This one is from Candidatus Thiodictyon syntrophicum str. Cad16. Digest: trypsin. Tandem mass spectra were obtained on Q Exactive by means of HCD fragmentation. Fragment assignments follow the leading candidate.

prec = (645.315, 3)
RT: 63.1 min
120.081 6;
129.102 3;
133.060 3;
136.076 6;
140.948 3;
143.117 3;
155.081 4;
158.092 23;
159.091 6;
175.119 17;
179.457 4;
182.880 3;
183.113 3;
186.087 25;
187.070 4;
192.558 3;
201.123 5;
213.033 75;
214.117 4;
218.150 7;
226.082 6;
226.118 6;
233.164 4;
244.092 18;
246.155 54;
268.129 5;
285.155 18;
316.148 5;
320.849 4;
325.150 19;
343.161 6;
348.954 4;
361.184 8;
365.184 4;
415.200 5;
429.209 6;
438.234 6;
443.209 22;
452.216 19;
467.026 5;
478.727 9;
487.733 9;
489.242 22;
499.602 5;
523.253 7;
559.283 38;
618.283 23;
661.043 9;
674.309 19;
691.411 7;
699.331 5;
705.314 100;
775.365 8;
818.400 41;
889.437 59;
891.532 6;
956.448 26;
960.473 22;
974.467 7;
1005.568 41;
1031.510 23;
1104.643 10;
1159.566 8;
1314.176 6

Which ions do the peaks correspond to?
| m/z | ion |
|---|---|
| 158.09 | y1-NH3+ |
| 175.12 | y1+ |
| 183.11 | int(LS-H2O) |
| 187.07 | int(DA) |
| 201.12 | int(LS) |
| 214.12 | int(NV) |
| 226.08 | b2-H2O+ |
| 244.09 | b2+ |
| 246.16 | y2+ |
| 325.15 | b3-H2O+ |
| 343.16 | b3+ |
| 361.18 | y3+ |
| 438.23 | b4-H2O+ |
| 489.24 | y4+ |
| 618.28 | y5+ |
| 705.31 | y6+ |
| 775.37 | b7+ |
| 818.40 | y7+ |
| 889.44 | y8+ |
| 956.45 | b9-H2O+ |
| 960.47 | y9+ |
| 974.47 | b9+ |
| 1031.51 | y10+ |
| 1159.57 | y11+ |

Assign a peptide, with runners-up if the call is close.
* ENVLM(ox)TAQAAALSEQDAR: 0.99
Probable co-eluting peptide: NAVNSLNFVIAK, 2+, precursor 645.36. Ions: b2+ 186.09, y2+ 218.15, b3+ 285.16, y6+ 691.41, y8+ 891.53, y9+ 1005.57, y10+ 1104.64